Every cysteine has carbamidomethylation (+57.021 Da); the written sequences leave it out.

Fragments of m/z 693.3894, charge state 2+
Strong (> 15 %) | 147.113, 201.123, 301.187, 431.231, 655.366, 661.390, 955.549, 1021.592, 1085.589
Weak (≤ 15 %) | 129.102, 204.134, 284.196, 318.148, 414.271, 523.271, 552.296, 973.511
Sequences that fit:
- IGIM[Oxidation]PGHIHLPGK, probability 99%
Modified residues: oxidation on M4 | Molecular formula: C63H104N18O15S | Intensity explained: 87% | Backbone bonds with an ion: 6 of 12 | Order taken from the database: I1-I3, P5-H9
Fragment annotation: 301.187 -> y3; 655.366 -> int(PGHIHL); 955.549 -> y9; 661.390 -> precursor-CH4SO 2+; 431.231 -> b4; 147.113 -> y1; 1085.589 -> b10; 1021.592 -> b10-CH4SO; 204.134 -> y2; 284.196 -> b3; 129.102 -> y1-H2O; 414.271 -> y4; 318.148 -> int(GIM[Oxidation])

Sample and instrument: Conditions of this sample: material: biological traces on historical clothing; extract: SDS-PAGE single band, trypsin digest. enzyme=trypsin. Recorded on Orbitrap Astral.